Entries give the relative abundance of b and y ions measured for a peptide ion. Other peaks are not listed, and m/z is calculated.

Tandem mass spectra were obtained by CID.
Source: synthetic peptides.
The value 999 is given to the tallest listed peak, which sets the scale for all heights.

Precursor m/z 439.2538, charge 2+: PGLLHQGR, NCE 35
<peaks>
155.081: 187 b2
175.119: 62 y1
232.140: 105 y2
249.133: 91 y4++
268.166: 489 b3
305.675: 73 y5++
352.198: 19 b7++
360.199: 320 y3
362.217: 200 y6++
381.250: 205 b4
390.727: 496 y7++
497.258: 999 y4
518.309: 267 b5
610.342: 437 y5
646.367: 68 b6
703.389: 25 b7
723.426: 94 y6
780.448: 147 y7
</peaks>

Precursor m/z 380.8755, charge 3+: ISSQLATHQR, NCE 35
<peaks>
152.092: 1 y2++
175.119: 23 y1
201.123: 86 b2
220.622: 6 y3++
271.146: 10 y4++
288.155: 8 b3
306.664: 36 y5++
363.206: 175 y6++
416.214: 11 b4
427.236: 26 y7++
440.236: 31 y3
470.752: 777 y8++
483.754: 21 b9++
514.268: 999 y9++
529.298: 13 b5
541.284: 11 y4
600.335: 1 b6
612.321: 8 y5
701.383: 2 b7
725.405: 7 y6
</peaks>

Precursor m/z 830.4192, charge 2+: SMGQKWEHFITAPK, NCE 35
<peaks>
244.166: 183 y2
276.101: 23 b3
315.203: 116 y3
404.160: 107 b4
407.235: 8 y7++
416.250: 211 y4
424.192: 18 b7++
471.756: 10 y8++
492.721: 31 b8++
529.334: 168 y5
532.255: 77 b5
564.795: 17 y9++
566.256: 70 b9++
622.798: 33 b10++
628.843: 127 y10++
673.322: 68 b11++
676.403: 199 y6
692.872: 44 y11++
708.840: 239 b12++
718.334: 203 b6
721.383: 673 y12++
757.366: 62 b13++
786.903: 96 y13++
813.462: 647 y7
847.377: 154 b7
942.504: 489 y8
984.436: 165 b8
1128.584: 999 y9
1131.504: 208 b9
1244.588: 318 b10
1256.679: 236 y10
1345.636: 184 b11
1384.737: 10 y11
1416.673: 797 b12
1441.759: 31 y12
1513.726: 4 b13
</peaks>

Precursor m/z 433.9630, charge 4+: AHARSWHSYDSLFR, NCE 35
<peaks>
146.085: 1 b4+++
161.597: 7 y2++
175.096: 54 b5+++
175.119: 54 y1
209.103: 111 b2
218.139: 26 y3++
261.655: 51 y4++
262.140: 16 b5++
280.140: 12 b3
282.809: 23 b7+++
311.819: 79 b8+++
319.169: 21 y5++
322.187: 732 y2
342.166: 12 y8+++
355.180: 8 b6++
366.174: 199 b9+++
404.193: 17 y9+++
404.516: 999 b10+++
423.710: 286 b7++
433.204: 2 y10+++
435.271: 8 y3
436.242: 1 b4
444.217: 47 y7++
467.226: 300 b8++
471.222: 19 b12+++
485.237: 15 y11+++
508.916: 385 y12+++
512.746: 10 y8++
520.244: 15 b13+++
522.303: 363 y4
523.274: 112 b5
548.757: 140 b9++
605.786: 9 y9++
606.271: 260 b10++
637.330: 425 y5
649.787: 515 b11++
706.329: 17 b12++
709.353: 15 b6
727.352: 2 y11++
762.871: 1 y12++
779.863: 1 b13++
800.394: 31 y6
846.412: 6 b7
887.426: 4 y7
933.444: 2 b8
</peaks>

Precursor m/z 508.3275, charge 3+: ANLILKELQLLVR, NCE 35
<peaks>
175.119: 89 y1
186.087: 169 b2
194.139: 11 y3++
250.681: 22 y4++
274.187: 120 y2
299.171: 296 b3
314.711: 35 y5++
327.221: 22 b6++
371.253: 52 y6++
387.271: 238 y3
412.255: 269 b4
448.284: 100 b8++
499.821: 824 y8++
500.355: 524 y4
512.313: 7 b9++
525.340: 102 b5
556.364: 999 y9++
568.856: 132 b10++
612.906: 944 y10++
625.398: 83 b11++
628.414: 139 y5
653.434: 38 b6
669.448: 843 y11++
726.469: 15 y12++
741.498: 16 y6
782.477: 58 b7
870.541: 29 y7
895.561: 50 b8
998.636: 2 y8
1023.620: 16 b9
</peaks>

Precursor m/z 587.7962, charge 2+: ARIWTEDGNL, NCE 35
<peaks>
228.146: 119 b2
246.145: 59 y2
303.166: 59 y3
341.230: 96 b3
379.203: 7 b6++
418.193: 132 y4
436.717: 47 b7++
465.227: 75 b8++
522.249: 999 b9++
527.309: 591 b4
547.236: 187 y5
552.278: 44 y9++
628.357: 321 b5
648.284: 336 y6
757.399: 399 b6
834.363: 87 y7
872.426: 197 b7
929.448: 160 b8
947.447: 108 y8
1043.490: 266 b9
</peaks>